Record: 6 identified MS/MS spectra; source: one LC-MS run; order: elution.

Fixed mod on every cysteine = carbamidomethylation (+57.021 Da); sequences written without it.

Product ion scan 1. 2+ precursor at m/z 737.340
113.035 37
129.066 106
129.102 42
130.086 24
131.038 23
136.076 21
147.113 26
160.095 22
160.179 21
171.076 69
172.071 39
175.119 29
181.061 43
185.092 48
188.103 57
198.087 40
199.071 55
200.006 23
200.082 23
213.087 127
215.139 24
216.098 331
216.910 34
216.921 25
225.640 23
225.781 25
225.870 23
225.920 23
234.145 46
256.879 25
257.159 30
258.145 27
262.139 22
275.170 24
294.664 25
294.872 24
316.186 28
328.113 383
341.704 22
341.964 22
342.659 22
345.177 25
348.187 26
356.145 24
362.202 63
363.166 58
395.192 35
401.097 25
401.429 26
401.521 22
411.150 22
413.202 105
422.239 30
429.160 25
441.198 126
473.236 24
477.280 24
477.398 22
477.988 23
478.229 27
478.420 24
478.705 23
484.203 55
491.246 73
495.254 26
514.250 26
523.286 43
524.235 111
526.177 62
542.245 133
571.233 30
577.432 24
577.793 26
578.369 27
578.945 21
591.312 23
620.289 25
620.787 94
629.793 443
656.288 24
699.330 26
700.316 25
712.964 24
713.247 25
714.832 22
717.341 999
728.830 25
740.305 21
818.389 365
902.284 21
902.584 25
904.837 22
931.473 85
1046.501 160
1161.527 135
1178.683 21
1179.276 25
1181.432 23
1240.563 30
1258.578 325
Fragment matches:
147.113 y1
234.145 y2
362.202 y3
491.246 y4
620.289 y5
717.341 y6
818.389 y7
931.473 y8
1046.501 y9
1161.527 y10
1258.578 y11
629.793 y11²⁺
216.098 b2
656.288 b6
129.102 y1-H2O
130.086 y1-NH3
345.177 y3-NH3
473.236 y4-H2O
699.330 y6-H2O
700.316 y6-NH3
1240.563 y11-H2O
620.787 y11-H2O²⁺
198.087 b2-H2O
199.071 b2-NH3
411.150 b4-NH3
526.177 b5-NH3
740.305 b7-NH3
188.103 a2
728.830 precursor-NH3²⁺
185.092 internal PD-CO
213.087 internal PD
215.139 internal LT
328.113 internal PDD
356.145 internal PEE
441.198 internal PDDL
484.203 internal PEEQ
542.245 internal PDDLT
571.233 internal PEEQS
Sequence: TNPDDLTPEEQSK (99%)
Share of listed intensity explained: 71%; Bonds covered: 11 of 12; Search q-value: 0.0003; Protein's organism: Phaffia rhodozyma

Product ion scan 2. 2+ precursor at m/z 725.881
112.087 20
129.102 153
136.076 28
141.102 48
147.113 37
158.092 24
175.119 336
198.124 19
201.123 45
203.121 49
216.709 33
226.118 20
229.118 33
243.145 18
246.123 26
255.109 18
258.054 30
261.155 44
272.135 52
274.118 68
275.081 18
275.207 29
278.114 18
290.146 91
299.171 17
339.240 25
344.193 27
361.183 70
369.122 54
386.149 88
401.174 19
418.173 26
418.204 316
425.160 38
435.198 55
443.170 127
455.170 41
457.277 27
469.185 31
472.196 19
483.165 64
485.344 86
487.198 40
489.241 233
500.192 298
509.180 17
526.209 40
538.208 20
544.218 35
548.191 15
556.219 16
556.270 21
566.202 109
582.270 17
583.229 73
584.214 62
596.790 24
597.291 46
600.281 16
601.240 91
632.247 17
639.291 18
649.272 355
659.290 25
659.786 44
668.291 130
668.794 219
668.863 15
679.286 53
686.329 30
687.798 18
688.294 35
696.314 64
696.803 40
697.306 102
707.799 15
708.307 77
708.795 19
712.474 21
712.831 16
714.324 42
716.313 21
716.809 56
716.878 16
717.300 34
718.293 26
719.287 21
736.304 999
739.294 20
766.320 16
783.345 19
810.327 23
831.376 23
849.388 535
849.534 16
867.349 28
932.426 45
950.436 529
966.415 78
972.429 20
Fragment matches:
147.113 y1
275.207 y2
485.344 y4
712.474 y7
849.534 y8
229.118 b2
487.198 b4
739.294 b6
810.327 b7
867.349 b8
966.415 b9
129.102 y1-H2O
584.214 b5-H2O
201.123 a2
716.878 precursor-H2O²⁺
Sequence: DLEEDHAGVPLKK (90%)
Share of listed intensity explained: 9%; Bonds covered: 9 of 12; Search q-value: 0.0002; Protein's organism: Phaffia rhodozyma

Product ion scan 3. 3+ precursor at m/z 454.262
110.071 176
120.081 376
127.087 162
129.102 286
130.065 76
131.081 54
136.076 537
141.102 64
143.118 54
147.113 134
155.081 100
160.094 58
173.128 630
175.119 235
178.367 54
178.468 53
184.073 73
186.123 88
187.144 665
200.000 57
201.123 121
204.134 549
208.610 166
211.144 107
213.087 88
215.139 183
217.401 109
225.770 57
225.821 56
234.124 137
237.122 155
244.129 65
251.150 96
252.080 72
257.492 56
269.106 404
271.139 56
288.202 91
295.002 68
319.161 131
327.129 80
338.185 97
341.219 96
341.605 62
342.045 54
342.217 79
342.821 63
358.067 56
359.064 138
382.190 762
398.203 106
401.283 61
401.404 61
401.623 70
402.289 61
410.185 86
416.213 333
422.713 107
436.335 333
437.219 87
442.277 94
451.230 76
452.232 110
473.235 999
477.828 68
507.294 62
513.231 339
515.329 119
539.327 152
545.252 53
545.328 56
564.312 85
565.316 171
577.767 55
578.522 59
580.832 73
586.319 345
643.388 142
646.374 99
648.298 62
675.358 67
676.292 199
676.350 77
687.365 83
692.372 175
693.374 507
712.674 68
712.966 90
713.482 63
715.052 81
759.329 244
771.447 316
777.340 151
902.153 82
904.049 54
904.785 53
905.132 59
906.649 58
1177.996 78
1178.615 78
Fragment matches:
175.119 y1
288.202 y2
401.283 y3
515.329 y4
643.388 y6
771.447 y8
507.294 y9²⁺
580.832 y10²⁺
201.123 b2
173.128 a2
120.081 imm. F
Sequence: SLFK(+114.04)GAGANILR (90%)
Share of listed intensity explained: 15%; Bonds covered: 8 of 11; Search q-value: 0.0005; Protein's organism: Phaffia rhodozyma

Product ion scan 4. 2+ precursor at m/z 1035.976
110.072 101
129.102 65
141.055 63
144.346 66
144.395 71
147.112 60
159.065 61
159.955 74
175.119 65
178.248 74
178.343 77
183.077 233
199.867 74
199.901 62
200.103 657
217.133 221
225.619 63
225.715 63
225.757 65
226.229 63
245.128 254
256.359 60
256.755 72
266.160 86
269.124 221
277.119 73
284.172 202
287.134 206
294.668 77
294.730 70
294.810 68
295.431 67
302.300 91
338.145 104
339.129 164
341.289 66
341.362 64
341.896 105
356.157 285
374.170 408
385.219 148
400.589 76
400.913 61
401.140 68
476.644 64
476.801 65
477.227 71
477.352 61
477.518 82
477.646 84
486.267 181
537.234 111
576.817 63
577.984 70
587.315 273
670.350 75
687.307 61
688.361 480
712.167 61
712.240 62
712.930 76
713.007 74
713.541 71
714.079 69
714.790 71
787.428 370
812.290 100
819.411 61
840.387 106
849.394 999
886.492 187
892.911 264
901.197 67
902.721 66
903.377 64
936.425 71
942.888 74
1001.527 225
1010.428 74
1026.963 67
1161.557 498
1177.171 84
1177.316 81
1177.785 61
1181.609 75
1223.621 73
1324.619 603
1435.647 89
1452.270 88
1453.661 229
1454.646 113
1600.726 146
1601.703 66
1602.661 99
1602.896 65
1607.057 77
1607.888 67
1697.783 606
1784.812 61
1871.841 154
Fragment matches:
147.112 y1
284.172 y2
385.219 y3
486.267 y4
587.315 y5
688.361 y6
787.428 y7
886.492 y8
1001.527 y9
1161.557 y10
1324.619 y11
1453.661 y12
1600.726 y13
1697.783 y14
849.394 y14²⁺
1784.812 y15
892.911 y15²⁺
1871.841 y16
936.425 y16²⁺
200.103 b2
287.134 b3
374.170 b4
129.102 y1-H2O
266.160 y2-H2O
670.350 y6-H2O
1435.647 y12-H2O
840.387 y14-H2O²⁺
183.077 b2-NH3
269.124 b3-H2O
356.157 b4-H2O
1026.963 precursor-H2O²⁺
217.133 internal PF-CO
245.128 internal PF
277.119 internal FE
537.234 internal PFEY
812.290 internal PFEYCD
110.072 imm. H
Sequence: AQSSPFEYCDVVTTTTHK (99%)
Share of listed intensity explained: 66%; Bonds covered: 16 of 17; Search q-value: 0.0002; Protein's organism: Phaffia rhodozyma

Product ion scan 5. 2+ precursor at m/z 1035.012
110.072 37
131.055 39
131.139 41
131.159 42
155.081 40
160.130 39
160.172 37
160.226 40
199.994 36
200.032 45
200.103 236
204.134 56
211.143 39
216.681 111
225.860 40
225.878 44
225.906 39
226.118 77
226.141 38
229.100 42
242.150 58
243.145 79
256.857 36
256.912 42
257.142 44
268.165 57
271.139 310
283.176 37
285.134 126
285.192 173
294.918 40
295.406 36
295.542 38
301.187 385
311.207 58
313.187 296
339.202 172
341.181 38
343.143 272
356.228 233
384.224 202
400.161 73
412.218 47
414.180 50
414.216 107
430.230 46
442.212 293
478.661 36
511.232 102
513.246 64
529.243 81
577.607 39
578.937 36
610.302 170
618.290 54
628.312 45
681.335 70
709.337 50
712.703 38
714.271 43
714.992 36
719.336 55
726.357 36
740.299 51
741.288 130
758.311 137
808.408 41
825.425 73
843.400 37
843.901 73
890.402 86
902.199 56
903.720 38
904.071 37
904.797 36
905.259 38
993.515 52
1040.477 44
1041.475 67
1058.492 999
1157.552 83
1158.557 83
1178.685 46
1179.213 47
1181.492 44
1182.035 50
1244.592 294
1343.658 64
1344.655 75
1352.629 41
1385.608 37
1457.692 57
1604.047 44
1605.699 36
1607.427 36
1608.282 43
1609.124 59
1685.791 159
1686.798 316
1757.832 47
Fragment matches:
204.134 y2
301.187 y3
430.230 y4
618.290 y6
719.336 y7
890.402 y9
1058.492 y11
1157.552 y12
1244.592 y13
1343.658 y14
1457.692 y15
1685.791 y17
843.400 y17²⁺
200.103 b3
313.187 b4
384.224 b5
726.357 b8
825.425 b9
283.176 y3-H2O
412.218 y4-H2O
1040.477 y11-H2O
1041.475 y11-NH3
709.337 b8-NH3
808.408 b9-NH3
993.515 b11-H2O
285.192 a4
356.228 a5
226.118 internal PAG
242.150 internal GAL
268.165 internal VPA
343.143 internal PMN
414.180 internal APMN
442.212 internal PMNV
529.243 internal PMNVS
628.312 internal PMNVSV
843.901 y17²⁺+i
1158.557 y12+i
1344.655 y14+i
1686.798 y17+i
Sequence: AGALAPMNVSVPAGNTGMEPGK (99%)
Share of listed intensity explained: 60%; Bonds covered: 14 of 21; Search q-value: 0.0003; Protein's organism: Phaffia rhodozyma

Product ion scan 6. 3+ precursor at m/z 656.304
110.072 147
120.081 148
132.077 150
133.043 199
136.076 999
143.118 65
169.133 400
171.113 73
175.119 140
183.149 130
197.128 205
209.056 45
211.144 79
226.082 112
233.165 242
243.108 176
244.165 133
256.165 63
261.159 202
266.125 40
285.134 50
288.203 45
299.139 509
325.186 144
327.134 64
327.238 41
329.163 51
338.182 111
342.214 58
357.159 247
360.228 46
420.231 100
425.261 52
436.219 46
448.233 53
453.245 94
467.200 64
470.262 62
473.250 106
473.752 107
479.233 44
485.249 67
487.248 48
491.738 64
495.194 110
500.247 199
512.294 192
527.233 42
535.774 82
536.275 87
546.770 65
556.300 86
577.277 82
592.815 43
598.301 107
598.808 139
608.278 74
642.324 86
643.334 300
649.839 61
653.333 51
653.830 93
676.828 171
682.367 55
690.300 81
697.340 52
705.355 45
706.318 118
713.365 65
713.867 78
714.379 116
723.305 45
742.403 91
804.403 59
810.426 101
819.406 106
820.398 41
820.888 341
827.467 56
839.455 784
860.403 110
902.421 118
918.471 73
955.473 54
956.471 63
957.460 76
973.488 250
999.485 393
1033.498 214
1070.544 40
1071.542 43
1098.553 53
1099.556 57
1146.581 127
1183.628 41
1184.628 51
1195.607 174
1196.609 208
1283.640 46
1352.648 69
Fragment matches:
175.119 y1
448.233 y3
577.277 y4
706.318 y5
819.406 y6
918.471 y7
1033.498 y8
1146.581 y9
1283.640 y10
642.324 y10²⁺
820.888 y14²⁺
902.421 y15²⁺
327.134 b2
299.139 a2
110.072 imm. H
133.043 imm. C(cam)
136.076 imm. Y
Sequence: YYGGNEHIDVLEELCR (99%)
Share of listed intensity explained: 27%; Bonds covered: 11 of 15; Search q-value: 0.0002; Protein's organism: Phaffia rhodozyma
Another precursor seems to contribute: LGINFHQYPINQPVCPVMSHIR, charge 4, m/z 655.84; its peaks: b2 171.113, y2 288.203, y3 425.261, y4 512.294, y5 643.334, b6 682.367, y6 742.403, b7 810.426, y7 839.455, b8 973.488, y8 999.485, b9 1070.544, y9 1098.553, b10 1183.628, y10 1195.607

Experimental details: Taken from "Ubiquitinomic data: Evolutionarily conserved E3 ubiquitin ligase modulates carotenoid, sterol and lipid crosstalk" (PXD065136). The analysed material came from Phaffia rhodozyma. Sample conditions: strain: CBS 6938; material: cells; time: 12 h culture; extract: K-ε-GG ubiquitin remnant peptide enrichment. Enzyme: trypsin. Mass spectrometer: Q Exactive HF-X. Fragmentation method: HCD.